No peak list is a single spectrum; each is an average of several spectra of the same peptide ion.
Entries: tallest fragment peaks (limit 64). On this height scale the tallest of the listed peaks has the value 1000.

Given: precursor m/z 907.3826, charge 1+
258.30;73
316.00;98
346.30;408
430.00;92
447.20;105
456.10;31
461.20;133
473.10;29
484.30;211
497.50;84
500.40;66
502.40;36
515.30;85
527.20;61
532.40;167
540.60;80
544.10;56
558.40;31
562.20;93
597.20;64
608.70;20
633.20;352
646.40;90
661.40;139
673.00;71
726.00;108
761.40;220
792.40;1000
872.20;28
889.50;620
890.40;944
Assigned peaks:
  346.30 y3
  461.20 y4
  532.40 y5
  661.40 y6
  792.40 y7
  447.20 b4
  562.20 b5
  633.20 b6
  761.40 b7
  515.30 y5-NH3
  889.50 precursor-H2O
  890.40 precursor-NH3
Best match: DMEADAQK
Posterior probability: 99%
Other contenders: none
Mods: none | Elemental formula: C35H58N10O16S

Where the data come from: Species of origin: Escherichia coli. Fragmentation: CID. Fragments were measured at unit resolution, so match them within 0.5 m/z.